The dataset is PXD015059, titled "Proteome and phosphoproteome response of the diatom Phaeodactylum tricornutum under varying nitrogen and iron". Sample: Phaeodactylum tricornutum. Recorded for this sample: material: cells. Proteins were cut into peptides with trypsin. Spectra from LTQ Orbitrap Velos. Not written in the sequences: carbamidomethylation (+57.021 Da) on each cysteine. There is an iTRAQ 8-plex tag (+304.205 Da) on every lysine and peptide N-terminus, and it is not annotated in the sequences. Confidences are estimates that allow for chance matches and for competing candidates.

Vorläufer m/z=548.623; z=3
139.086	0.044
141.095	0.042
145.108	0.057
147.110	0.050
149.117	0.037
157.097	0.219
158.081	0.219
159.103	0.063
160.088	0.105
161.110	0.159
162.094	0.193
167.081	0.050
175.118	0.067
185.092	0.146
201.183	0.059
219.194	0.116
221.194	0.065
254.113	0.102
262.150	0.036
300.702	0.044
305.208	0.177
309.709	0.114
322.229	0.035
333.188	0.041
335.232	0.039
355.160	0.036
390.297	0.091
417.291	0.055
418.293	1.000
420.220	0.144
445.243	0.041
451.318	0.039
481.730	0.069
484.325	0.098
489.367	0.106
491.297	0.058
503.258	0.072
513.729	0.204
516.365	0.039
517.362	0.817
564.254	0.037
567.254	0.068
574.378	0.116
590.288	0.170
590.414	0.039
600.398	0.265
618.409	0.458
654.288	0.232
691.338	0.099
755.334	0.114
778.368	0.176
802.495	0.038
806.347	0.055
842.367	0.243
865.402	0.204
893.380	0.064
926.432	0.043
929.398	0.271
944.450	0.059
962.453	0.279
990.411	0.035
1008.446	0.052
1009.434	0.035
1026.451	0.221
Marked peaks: y1 175.118, y2 262.150, y3 333.188, y4 420.220, y5 567.254, y6 654.288, y7 755.334, y8 842.367, y9 929.398, y10 1026.451, y10++ 513.729, y11++ 564.254, b1 418.293, b2 517.362, b3 618.409, b5 802.495, y5-CH4SO 503.258, y6-CH4SO 590.288, y7-CH4SO 691.338, y8-CH4SO 778.368, y9-CH4SO 865.402, y10-CH4SO 962.453, y10-H2O 1008.446, y10-NH3 1009.434, y10-CH4SO++ 481.730, b3-H2O 600.398, a1 390.297, a2 489.367, a3 590.414, internal-PS-CO 157.097, internal-PS-H2O 167.081, internal-PS 185.092
Candidate sequences: {"LVTPSSTSM[Oxidation]SASR": "very high, 99%"}
Modifications: oxidation on M9; Bonds covered: 12 of 12; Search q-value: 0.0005; Protein's organism: Phaeodactylum tricornutum; Order not fixed by the main ion series: none